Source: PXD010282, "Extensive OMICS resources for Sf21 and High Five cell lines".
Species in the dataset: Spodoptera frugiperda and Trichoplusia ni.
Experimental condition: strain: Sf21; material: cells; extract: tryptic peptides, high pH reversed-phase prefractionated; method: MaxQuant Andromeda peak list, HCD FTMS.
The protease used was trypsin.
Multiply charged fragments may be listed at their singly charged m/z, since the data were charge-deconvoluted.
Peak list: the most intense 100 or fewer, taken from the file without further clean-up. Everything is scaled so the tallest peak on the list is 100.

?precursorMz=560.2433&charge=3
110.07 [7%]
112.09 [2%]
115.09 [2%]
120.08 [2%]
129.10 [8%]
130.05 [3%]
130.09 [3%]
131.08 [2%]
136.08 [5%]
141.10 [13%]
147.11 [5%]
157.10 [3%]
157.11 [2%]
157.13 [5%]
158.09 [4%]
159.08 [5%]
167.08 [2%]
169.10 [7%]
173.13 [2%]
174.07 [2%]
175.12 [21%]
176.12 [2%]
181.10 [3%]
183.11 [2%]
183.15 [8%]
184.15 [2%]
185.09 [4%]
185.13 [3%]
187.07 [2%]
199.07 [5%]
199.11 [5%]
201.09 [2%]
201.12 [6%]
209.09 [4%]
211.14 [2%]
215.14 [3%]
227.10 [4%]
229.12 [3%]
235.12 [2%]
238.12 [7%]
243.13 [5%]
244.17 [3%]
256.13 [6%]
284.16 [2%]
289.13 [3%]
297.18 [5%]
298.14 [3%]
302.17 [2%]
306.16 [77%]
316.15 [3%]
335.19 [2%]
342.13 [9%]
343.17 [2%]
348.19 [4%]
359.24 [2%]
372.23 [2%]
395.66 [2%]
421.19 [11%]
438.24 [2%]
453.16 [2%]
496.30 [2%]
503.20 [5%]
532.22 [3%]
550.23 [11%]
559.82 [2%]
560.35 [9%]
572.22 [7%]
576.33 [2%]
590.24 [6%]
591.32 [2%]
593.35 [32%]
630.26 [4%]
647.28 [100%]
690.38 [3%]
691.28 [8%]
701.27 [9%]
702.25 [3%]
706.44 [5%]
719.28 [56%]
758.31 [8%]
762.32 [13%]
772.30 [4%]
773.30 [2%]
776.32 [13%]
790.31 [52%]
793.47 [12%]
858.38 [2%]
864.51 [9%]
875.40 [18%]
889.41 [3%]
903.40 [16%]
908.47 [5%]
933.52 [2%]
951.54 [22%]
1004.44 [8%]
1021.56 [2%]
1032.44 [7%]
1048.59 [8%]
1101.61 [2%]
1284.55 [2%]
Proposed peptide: REC(+57.02)GSEALEPEDMR
Posterior probability: 99%
Modified residues: carbamidomethylation on C3
Chemical formula: C65H107N21O27S2
Precursor error: -0.4 ppm
Share of listed intensity explained: 65%
Order not shown by the fragments: R1-G4
What each peak is: y5 = 647.28, y2 = 306.16, b6 = 719.28, b7 = 790.31, y1 = 175.12, a8 = 875.40, b8 = 903.40, a7 = 762.32, y6 = 776.32, y4 = 550.23, y3 = 421.19, b6-H2O = 701.27, internal PED = 342.13, a6 = 691.28, a9 = 1004.44, y6-H2O = 758.31, b9 = 1032.44, b5-H2O = 572.22, b5 = 590.24, b4 = 503.20, internal AL-CO = 157.13, internal EP-CO = 199.11, internal LE = 243.13, internal EP-H2O = 209.09, y5-NH3 = 630.26, b7-H2O = 772.30, y1-NH3 = 158.09, internal EP = 227.10, y4-H2O = 532.22, internal LE-CO = 215.14, y7 = 889.41, y2-NH3 = 289.13, internal AL = 185.13, b6-NH3 = 702.25, imm. R-NH3 = 112.09, b7(2+) = 395.66, y1-H2O = 157.11, y1 13C = 176.12, internal EA = 201.09